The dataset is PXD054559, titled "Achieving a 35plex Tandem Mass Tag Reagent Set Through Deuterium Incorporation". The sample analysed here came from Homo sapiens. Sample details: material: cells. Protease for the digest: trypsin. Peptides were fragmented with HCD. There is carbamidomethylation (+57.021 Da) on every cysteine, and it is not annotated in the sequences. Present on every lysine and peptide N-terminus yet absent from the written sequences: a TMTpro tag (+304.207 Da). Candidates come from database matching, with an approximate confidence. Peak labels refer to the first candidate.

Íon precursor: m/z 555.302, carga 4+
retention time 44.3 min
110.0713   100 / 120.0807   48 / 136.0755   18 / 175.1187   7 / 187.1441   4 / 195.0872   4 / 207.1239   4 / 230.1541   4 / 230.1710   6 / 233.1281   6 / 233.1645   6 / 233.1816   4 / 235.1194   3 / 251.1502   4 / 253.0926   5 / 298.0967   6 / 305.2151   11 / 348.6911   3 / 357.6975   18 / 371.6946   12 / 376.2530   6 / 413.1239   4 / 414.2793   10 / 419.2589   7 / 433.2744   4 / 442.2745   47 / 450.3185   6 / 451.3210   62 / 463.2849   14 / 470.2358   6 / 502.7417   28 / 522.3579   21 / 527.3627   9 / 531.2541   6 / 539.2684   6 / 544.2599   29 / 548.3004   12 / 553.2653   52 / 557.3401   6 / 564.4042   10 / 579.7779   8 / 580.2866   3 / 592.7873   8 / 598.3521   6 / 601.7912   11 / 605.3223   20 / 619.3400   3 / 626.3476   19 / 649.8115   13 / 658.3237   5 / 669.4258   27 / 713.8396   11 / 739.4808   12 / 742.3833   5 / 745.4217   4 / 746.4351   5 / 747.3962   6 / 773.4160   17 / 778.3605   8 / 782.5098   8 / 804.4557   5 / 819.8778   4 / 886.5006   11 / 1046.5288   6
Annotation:
- H immonium, 110.0713
- F immonium, 120.0807
- GH internal, 195.0872
- PH-CO internal, 207.1239
- PH internal, 235.1194
- HL internal, 251.1502
- tag ion, 305.2151
- b4++, 371.6946
- b1, 433.2744
- y1, 451.3210
- b6++, 502.7417
- y2, 522.3579
- b7-H2O++, 544.2599
- b2, 548.3004
- b7++, 553.2653
- y7++, 557.3401
- b8-H2O++, 592.7873
- b8++, 601.7912
- b3, 605.3223
- y3, 669.4258
- b4, 742.3833
- y4, 782.5098
Top candidate: QDGHFDTPPHLFAK
P(correct): 99%
Formula: C90[13C]14H154N22[15N]4O27
Theoretical neutral mass: 2217.1828 Da
Explained intensity: 57%
Protein match: MBT domain-containing protein 1 (MBTD1, Q05BQ5)
Species: Homo sapiens
Precursor neutral mass: 2217.179 Da